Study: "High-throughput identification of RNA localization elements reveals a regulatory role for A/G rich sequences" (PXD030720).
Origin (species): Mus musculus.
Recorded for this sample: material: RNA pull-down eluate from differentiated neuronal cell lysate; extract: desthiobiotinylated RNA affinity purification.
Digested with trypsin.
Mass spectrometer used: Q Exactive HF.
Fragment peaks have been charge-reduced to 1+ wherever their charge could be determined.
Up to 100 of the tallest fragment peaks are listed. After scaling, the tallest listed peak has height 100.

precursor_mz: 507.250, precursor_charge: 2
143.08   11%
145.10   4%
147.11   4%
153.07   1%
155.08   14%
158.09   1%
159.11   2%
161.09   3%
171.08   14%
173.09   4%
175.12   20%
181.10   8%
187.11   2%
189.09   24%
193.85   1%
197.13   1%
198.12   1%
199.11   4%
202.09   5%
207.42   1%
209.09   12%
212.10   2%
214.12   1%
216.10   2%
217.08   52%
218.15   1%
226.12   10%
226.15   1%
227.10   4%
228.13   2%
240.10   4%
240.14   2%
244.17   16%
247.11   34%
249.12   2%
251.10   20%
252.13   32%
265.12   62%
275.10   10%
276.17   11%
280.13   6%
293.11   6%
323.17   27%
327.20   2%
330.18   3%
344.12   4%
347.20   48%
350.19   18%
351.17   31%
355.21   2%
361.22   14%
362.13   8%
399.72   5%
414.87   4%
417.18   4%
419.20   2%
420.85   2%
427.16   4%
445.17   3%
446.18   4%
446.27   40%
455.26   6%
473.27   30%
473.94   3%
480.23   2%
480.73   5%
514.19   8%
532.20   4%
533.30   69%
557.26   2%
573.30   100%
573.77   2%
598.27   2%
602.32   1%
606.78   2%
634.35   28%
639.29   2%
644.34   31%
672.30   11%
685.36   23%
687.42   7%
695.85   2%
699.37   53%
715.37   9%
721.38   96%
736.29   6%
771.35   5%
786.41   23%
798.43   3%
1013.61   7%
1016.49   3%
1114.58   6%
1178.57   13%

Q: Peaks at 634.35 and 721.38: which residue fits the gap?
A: A difference of 87.03 is observed; it matches serine (S), residue mass 87.03.

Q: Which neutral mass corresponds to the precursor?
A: By the relation M = (m/z − 1.00728) × 2, M is 1012.485 Da.

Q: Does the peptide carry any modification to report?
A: No, none to report.

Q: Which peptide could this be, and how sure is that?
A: EYSTSVATR (0.99)

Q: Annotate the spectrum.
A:
- y1 +R, 175.12
- y2 +T, 276.17
- y3 +A, 347.20
- y4 +V, 446.27
- y5 +S, 533.30
- y6 +T, 634.35
- y7 +S, 721.38
- b2 +EY, 293.11
- y1-NH3, 158.09
- y3-NH3, 330.18
- b2-H2O, 275.10
- b3-H2O, 362.13
- a2, 265.12

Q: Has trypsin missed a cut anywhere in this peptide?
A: None.

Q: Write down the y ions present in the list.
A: y1, y2, y3, y4, y5, y6 and y7.

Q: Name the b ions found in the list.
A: b2.

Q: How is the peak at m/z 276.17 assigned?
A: The peak at m/z 276.17 belongs to y2, i.e. the last 2 residues (TR), charge 1+.